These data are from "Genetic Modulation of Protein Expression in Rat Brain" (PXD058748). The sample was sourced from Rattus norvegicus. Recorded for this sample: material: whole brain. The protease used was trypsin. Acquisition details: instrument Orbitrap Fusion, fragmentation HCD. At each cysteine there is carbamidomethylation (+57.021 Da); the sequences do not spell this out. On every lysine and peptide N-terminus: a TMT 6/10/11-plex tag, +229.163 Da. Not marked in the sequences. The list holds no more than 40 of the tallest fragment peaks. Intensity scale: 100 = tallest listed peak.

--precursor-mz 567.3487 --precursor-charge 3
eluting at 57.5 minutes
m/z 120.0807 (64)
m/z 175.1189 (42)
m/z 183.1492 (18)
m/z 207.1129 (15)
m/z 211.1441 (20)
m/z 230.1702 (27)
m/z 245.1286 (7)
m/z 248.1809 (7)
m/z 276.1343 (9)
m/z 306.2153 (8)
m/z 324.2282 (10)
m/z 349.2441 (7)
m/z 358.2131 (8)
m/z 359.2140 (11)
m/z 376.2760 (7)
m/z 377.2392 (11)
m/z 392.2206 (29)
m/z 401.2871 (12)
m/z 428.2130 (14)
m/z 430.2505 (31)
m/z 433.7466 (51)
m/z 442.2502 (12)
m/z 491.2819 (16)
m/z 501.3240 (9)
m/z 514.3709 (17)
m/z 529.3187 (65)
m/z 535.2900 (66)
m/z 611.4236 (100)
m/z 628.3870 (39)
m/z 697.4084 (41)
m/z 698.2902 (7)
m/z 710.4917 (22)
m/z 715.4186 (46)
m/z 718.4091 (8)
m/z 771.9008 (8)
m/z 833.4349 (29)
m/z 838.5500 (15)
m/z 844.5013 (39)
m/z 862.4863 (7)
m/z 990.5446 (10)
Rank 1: EAVVSFQVPLILR, high
PTMs: only the fixed ones | Formula: C77[13C]4H135N18[15N]O20 | Theoretical neutral mass: 1699.0235 Da | Error: +0.4 ppm | From protein: SID1 transmembrane family member 2 (Sidt2, D3ZEH5) | Order not fixed by the main ion series: none
Ions assigned: 611.4236 is y5 | 529.3187 is b3 | 120.0807 is immonium F | 715.4186 is b5 | 175.1189 is y1 | 697.4084 is b5-18 | 628.3870 is b4 | 430.2505 is b2 | 230.1702 is tag ion | 710.4917 is y6 | 211.1441 is int PL | 183.1492 is int PL-28 | 514.3709 is y4 | 838.5500 is y7 | 401.2871 is y3 | 359.2140 is b1 | 324.2282 is int PLI | 990.5446 is b7 | 501.3240 is a3 | 276.1343 is int FQ | 306.2153 is y5^2 | 862.4863 is b6